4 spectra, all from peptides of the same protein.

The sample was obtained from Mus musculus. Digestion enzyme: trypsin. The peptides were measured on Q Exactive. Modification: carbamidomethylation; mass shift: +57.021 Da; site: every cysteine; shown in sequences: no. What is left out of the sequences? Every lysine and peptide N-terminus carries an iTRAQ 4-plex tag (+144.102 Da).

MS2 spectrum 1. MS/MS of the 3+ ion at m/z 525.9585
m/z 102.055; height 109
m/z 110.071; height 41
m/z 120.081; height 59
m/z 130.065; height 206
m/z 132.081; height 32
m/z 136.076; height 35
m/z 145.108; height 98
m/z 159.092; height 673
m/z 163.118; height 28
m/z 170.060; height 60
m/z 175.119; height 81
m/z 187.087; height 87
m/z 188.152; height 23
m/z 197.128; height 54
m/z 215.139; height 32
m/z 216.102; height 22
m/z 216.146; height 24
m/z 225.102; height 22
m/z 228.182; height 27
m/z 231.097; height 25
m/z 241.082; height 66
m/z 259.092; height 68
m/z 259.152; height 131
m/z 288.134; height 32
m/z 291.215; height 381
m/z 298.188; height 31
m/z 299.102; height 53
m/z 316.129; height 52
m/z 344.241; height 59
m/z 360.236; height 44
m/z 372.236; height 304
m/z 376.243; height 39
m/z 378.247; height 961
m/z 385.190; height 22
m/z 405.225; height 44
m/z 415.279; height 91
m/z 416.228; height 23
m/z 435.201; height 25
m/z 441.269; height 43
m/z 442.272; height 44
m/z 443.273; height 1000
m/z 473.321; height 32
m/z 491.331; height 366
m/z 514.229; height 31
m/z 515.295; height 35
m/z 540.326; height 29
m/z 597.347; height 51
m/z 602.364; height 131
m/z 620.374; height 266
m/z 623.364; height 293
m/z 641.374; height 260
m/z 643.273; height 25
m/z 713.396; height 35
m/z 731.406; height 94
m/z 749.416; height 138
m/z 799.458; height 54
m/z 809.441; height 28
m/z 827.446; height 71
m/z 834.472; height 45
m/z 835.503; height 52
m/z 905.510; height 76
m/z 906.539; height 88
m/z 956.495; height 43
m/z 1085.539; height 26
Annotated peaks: 102.055 is E immonium, 145.108 is tag ion, 159.092 is W immonium, 231.097 is internal EE-CO, 241.082 is internal EE-H2O, 259.092 is internal EE, 259.152 is b1, 288.134 is internal TW, 291.215 is y1, 316.129 is internal WE, 344.241 is a2, 360.236 is y2-H2O, 372.236 is b2, 378.247 is y2, 385.190 is internal PTW, 415.279 is a3, 443.273 is b3, 473.321 is y3-H2O, 491.331 is y3, 514.229 is internal PTWE, 540.326 is b4, 602.364 is y4-H2O, 620.374 is y4, 623.364 is b5-H2O, 641.374 is b5, 643.273 is internal PTWEE, 731.406 is y5-H2O, 749.416 is y5, 799.458 is a6, 809.441 is b6-H2O, 827.446 is b6, 956.495 is b7, 1085.539 is b8
Assignment: NLAPTWEELSK
Conf.: 99%

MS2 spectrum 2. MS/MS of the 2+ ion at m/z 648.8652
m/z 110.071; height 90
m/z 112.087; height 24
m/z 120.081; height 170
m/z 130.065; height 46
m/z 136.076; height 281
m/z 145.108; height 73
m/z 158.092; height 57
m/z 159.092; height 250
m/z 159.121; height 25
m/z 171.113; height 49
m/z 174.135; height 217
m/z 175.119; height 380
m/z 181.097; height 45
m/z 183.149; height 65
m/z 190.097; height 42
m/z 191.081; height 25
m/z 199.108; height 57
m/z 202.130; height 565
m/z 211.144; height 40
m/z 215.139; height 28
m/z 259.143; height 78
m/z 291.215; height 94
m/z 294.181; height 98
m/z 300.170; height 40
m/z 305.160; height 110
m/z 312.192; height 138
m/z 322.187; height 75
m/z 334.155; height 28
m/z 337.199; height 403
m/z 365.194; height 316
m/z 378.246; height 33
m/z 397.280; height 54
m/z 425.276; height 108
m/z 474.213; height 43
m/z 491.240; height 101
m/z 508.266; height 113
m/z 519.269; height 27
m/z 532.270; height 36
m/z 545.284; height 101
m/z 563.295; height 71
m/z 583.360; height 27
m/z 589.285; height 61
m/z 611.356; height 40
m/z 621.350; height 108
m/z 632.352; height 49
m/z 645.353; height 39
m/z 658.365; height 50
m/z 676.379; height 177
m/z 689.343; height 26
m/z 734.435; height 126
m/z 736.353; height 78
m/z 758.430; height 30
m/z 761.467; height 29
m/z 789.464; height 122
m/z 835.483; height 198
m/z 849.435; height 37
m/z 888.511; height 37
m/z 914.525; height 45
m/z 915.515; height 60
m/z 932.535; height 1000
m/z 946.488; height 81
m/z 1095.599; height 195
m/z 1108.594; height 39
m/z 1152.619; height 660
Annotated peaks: 112.087 is R-NH3 immonium, 120.081 is F immonium, 136.076 is Y immonium, 145.108 is tag ion, 158.092 is y1-NH3, 159.092 is W immonium, 171.113 is internal PT-CO, 174.135 is a1, 175.119 is y1, 181.097 is internal PT-H2O, 199.108 is internal PT, 202.130 is b1, 215.139 is internal TL, 294.181 is internal PTL-H2O, 300.170 is internal LW, 305.160 is y2-NH3, 312.192 is internal PTL, 322.187 is y2, 334.155 is internal WF, 337.199 is a2, 365.194 is b2, 425.276 is internal PTLL, 491.240 is y3-NH3, 508.266 is y3, 545.284 is b4-H2O, 563.295 is b4, 611.356 is internal PTLLW, 621.350 is y4, 658.365 is b5-H2O, 676.379 is b5, 734.435 is y5, 761.467 is a6, 789.464 is b6, 835.483 is y6, 914.525 is y7-H2O, 915.515 is y7-NH3, 932.535 is y7, 1095.599 is y8
Assignment: GYPTLLWFR
Conf.: 99%

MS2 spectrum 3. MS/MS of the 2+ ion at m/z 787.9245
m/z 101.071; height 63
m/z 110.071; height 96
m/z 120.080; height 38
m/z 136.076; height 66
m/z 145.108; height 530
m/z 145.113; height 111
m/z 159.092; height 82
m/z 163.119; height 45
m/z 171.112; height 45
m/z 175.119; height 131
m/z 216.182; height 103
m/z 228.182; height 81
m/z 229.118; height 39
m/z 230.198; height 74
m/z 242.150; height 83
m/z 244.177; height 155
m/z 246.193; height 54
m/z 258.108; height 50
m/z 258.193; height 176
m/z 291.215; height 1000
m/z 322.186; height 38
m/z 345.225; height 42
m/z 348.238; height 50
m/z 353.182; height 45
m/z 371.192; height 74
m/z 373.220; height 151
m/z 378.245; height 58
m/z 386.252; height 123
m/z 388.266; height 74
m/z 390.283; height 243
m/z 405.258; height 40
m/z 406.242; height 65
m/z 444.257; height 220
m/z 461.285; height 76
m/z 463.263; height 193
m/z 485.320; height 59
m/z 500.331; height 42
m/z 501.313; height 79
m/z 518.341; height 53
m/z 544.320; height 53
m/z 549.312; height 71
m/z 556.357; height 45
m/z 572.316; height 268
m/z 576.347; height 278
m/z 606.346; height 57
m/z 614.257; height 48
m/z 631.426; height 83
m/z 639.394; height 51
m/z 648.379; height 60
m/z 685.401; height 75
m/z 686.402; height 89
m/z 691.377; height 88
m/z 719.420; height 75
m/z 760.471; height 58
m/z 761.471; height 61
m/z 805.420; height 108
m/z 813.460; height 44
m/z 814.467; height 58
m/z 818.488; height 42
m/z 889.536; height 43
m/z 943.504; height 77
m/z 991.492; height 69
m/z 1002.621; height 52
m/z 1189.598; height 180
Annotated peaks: 101.071 is Q immonium, 145.108 is tag ion, 159.092 is W immonium, 230.198 is a1, 258.193 is b1, 291.215 is y1, 386.252 is b2, 406.242 is y2, 463.263 is y3, 576.347 is y4, 614.257 is internal PTWND, 691.377 is y5, 805.420 is y6, 991.492 is y7, 1189.598 is y9
Assignment: LQPTWNDLGDK
Conf.: 99%

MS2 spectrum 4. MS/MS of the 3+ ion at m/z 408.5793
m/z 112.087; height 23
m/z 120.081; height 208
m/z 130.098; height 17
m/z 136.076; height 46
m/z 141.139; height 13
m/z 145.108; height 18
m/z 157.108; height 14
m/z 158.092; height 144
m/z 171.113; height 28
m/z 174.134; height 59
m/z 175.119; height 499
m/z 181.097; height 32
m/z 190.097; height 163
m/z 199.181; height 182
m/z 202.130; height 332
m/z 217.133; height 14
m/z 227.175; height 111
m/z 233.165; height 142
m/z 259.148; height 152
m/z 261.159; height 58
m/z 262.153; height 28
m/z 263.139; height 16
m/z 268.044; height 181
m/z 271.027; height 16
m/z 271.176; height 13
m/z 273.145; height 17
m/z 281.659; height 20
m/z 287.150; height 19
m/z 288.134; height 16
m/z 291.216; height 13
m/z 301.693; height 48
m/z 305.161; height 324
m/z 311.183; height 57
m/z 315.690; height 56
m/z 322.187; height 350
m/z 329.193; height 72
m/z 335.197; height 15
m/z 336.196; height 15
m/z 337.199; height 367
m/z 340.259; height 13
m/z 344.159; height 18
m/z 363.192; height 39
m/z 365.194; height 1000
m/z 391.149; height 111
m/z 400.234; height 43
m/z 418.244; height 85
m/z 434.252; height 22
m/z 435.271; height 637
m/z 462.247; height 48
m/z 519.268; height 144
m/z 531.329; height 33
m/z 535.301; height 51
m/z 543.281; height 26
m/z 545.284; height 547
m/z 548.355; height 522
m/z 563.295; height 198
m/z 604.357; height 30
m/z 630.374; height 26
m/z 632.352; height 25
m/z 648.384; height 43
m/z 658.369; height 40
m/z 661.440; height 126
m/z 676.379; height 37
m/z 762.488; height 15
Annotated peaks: 112.087 is R-NH3 immonium, 120.081 is F immonium, 136.076 is Y immonium, 145.108 is tag ion, 157.108 is y1-H2O, 158.092 is y1-NH3, 174.134 is a1, 175.119 is y1, 199.181 is internal LL-CO, 202.130 is b1, 227.175 is internal LL, 233.165 is internal LF-CO, 261.159 is internal LF, 305.161 is y2-NH3, 322.187 is y2, 337.199 is a2, 340.259 is internal LLL, 365.194 is b2, 418.244 is y3-NH3, 434.252 is a3, 435.271 is y3, 462.247 is b3, 531.329 is y4-NH3, 535.301 is a4, 545.284 is b4-H2O, 548.355 is y4, 563.295 is b4, 648.384 is a5, 658.369 is b5-H2O, 661.440 is y5, 676.379 is b5, 762.488 is y6
Assignment: GYPTLLLFR
Conf.: 99%

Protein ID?
Thioredoxin domain-containing protein 5 (Txndc5, Q91W90).

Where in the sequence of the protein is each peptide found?
LQPTWNDLGDK (81-91), GYPTLLWFR (247-255), NLAPTWEELSK (340-350), GYPTLLLFR (380-388).

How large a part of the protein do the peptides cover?
The coverage comes to 40 of 417 residues, or 10%.